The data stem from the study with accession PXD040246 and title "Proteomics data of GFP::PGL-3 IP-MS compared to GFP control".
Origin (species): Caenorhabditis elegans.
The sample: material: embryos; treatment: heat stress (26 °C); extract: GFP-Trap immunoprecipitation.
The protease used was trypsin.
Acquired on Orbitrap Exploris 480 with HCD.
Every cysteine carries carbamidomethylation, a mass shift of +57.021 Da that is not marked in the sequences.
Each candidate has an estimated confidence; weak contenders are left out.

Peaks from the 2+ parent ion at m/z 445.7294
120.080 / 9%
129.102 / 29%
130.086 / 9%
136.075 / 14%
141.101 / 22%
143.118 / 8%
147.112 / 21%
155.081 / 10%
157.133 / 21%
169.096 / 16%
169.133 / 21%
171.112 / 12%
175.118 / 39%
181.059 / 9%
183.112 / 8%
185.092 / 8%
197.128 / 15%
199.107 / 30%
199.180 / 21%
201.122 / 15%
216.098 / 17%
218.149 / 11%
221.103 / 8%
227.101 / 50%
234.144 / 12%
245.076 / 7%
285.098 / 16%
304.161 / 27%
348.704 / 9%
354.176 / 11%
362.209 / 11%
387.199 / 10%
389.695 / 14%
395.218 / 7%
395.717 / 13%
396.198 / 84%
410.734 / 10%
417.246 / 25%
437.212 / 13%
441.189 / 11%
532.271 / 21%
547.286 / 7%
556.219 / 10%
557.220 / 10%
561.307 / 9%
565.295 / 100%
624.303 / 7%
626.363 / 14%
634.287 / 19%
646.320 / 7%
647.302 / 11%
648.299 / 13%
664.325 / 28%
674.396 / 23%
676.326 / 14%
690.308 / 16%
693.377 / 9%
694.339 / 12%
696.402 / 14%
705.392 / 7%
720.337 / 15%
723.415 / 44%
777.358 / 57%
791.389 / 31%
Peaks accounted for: y1 at 147.112, y2 at 234.144, y6 at 720.337, y7 at 777.358, b2 at 171.112, y1-H2O at 129.102, y1-NH3 at 130.086, a2 at 143.118, parent-NH3++ at 437.212
Peptide: LGDEIESK (90%)
PTMs: none
Molecular formula: C37H63N9O16
Calculated monoisotopic mass: 889.4393 Da
Matched intensity: 15%
Bond coverage: 4 of 7
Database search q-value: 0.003
Protein: Autophagy-related protein 13 homolog (atg-13, P34379)
Taxon: Caenorhabditis elegans
Precursor neutral mass: 889.444 Da